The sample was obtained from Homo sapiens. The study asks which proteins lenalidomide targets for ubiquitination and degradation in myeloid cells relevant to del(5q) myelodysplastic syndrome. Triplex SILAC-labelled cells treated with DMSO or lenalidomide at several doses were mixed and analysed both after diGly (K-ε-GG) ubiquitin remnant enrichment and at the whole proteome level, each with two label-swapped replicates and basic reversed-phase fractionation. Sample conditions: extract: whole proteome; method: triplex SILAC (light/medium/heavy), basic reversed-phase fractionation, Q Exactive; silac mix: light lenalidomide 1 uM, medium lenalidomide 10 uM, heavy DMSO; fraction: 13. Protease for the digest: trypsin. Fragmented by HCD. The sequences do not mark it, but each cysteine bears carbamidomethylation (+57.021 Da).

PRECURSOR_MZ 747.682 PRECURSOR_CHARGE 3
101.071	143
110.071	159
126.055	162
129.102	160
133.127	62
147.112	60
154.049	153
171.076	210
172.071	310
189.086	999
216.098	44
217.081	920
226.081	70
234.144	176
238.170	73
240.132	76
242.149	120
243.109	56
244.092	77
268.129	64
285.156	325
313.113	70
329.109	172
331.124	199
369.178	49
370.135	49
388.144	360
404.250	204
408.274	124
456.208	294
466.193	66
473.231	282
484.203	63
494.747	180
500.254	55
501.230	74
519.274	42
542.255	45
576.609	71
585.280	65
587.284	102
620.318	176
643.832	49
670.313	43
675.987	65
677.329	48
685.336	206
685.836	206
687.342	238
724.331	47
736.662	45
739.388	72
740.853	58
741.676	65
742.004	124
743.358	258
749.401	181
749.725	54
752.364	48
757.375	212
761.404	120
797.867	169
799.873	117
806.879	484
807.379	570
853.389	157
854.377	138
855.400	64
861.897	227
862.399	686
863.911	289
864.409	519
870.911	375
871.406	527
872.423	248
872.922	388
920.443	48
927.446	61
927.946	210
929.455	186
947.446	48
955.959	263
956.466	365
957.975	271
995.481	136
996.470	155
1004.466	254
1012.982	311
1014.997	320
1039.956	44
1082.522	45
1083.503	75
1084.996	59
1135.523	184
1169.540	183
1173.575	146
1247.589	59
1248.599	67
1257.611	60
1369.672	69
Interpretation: SENGLQNESLSSTHHTDGLSK
Match confidence: almost certain, 99%
Molecular formula: C90H145N29O38 | Calculated monoisotopic mass: 2240.0305 Da | Bonds covered: 15 of 20 | Protein match: Sentrin-specific protease 6 (SENP6, Q9GZR1)
Annotated peaks: 147.11 y1 +K; 234.14 y2 +S; 404.25 y4 +GL; 519.27 y5 +D; 620.32 y6 +T; 757.38 y7 +H; 995.48 y9 +TH; 1082.52 y10 +S; 1169.54 y11 +S; 585.28 y11²⁺; 1369.67 y13 +SL; 685.34 y13²⁺; 806.88 y15²⁺ +NE; 870.91 y16²⁺ +Q; 927.45 y17²⁺ +L; 955.96 y18²⁺ +G; 1012.98 y19²⁺ +N; 217.08 b2 +SE; 331.12 b3 +N; 388.14 b4 +G; 501.23 b5 +L; 861.90 b16²⁺; 1004.47 b19²⁺ +DGL; 129.10 y1-H2O; 740.85 y14-H2O²⁺; 797.87 y15-H2O²⁺; 862.40 y16-NH3²⁺; 947.45 y18-NH3²⁺; 313.11 b3-H2O; 370.14 b4-H2O; 484.20 b5-NH3; 189.09 a2; 473.23 a5; 741.68 parent-H2O³⁺; 742.00 parent-NH3³⁺; 172.07 internal-NG; 216.10 internal-EN-CO; 226.08 internal-EN-H2O; 242.15 internal-LQ; 243.11 internal-QN; 244.09 internal-EN; 285.16 internal-NGL; 101.07 imm Q; 110.07 imm H; 685.84 y13²⁺+i; 807.38 y15²⁺+i; 871.41 y16²⁺+i; 956.47 y18²⁺+i